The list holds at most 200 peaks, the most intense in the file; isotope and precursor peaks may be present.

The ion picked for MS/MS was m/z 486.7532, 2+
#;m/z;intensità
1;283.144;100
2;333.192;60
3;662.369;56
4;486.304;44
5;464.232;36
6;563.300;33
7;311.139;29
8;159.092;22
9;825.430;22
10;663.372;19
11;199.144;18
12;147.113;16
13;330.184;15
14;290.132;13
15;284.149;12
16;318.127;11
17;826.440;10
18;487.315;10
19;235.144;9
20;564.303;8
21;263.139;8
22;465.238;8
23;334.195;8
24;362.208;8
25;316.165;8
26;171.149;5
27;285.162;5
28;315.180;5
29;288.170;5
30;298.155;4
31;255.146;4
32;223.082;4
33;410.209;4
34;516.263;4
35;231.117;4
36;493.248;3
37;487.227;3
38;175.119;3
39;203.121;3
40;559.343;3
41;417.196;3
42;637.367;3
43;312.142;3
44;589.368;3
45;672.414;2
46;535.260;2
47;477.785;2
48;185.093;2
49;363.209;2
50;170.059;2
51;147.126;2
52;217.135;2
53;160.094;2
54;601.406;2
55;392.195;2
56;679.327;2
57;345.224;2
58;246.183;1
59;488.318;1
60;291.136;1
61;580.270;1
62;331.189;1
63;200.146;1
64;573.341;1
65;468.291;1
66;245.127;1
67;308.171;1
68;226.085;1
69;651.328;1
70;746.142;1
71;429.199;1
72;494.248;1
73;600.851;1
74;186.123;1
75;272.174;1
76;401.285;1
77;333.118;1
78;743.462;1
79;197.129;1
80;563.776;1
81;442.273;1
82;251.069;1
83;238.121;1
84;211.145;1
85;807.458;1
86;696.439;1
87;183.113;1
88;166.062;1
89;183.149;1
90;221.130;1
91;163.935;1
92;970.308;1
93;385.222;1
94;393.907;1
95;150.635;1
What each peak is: 147.11 [y(1) +K]; 333.19 [y(2) +W]; 464.23 [y(3) +M]; 563.30 [y(4) +V]; 662.37 [y(5) +V]; 825.43 [y(6) +Y]; 311.14 [b(2) +FY]; 410.21 [b(3) +V]; 315.18 [y(2)-H2O]; 316.17 [y(2)-NH3]; 392.20 [b(3)-H2O]; 283.14 [a(2)]; 171.15 [VV-CO internal]; 199.14 [VV internal]; 203.12 [VM-CO internal]; 231.12 [VM internal]; 235.14 [YV-CO internal]; 263.14 [YV internal]; 290.13 [MW-CO internal]; 318.13 [MW internal]; 330.18 [VVM internal]; 362.21 [YVV internal]; 417.20 [VMW internal]; 493.25 [YVVM internal]; 516.26 [VVMW internal]; 159.09 [immonium W]; 160.09 [immonium W iso1]; 200.15 [VV internal iso1]; 284.15 [a(2) iso1]; 291.14 [MW-CO internal iso1]; 312.14 [b(2) iso1]; 331.19 [VVM internal iso1]; 334.20 [y(2) iso1]; 363.21 [YVV internal iso1]; 465.24 [y(3) iso1]; 494.25 [YVVM internal iso1]; 564.30 [y(4) iso1]; 663.37 [y(5) iso1]; 826.44 [y(6) iso1]
Putative IDs: {"FYVVMWK": "99%"}
Molecular formula: C50H69N9O9S | Calculated mass: 971.4939 Da | Matched intensity: 80% | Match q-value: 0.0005 | Order not shown by the fragments: none

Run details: This sample is of Mus musculus origin. Experimental condition: genotype: wild type; material: platelet releasate; treatment: thrombin 0.5 U/ml; time: 5 min; sex: male. Digest: trypsin. Precursors were fragmented using HCD; instrument: Q Exactive HF.